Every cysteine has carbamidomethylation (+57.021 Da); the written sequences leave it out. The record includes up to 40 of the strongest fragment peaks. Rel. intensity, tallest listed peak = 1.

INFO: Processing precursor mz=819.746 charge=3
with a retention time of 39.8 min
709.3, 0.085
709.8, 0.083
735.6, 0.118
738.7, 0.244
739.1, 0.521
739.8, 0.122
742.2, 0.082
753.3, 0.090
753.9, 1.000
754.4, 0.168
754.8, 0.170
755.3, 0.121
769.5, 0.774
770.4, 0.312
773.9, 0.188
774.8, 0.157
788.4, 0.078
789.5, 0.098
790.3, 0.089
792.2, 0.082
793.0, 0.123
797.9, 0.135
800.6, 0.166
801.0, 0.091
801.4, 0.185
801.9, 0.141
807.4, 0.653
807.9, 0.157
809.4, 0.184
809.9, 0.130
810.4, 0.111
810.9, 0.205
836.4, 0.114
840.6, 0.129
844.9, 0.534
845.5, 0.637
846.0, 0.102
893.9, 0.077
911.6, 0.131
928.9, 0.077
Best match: GADPGPPDEKDPLGAEAAPGALGQVK, probability 0.60
Measured neutral mass: 2456.216 Da
Peak labels:
m/z 769.5: y8
m/z 840.6: y9
m/z 911.6: y10
m/z 836.4: b9
m/z 709.3: b15(2+)
m/z 773.9: b16(2+)
m/z 809.4: b17(2+)
m/z 844.9: b18(2+)
m/z 770.4: y8+i

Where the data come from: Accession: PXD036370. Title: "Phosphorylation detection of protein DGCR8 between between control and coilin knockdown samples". Source organism: Homo sapiens. Experimental condition: material: DGCR8 protein gel band; genotype: coilin knockdown; extract: in-gel tryptic digest. Proteolytic enzyme: trypsin. Instrument = Orbitrap Fusion; fragmentation = CID. The fragment scans are low resolution (about ±0.5 m/z).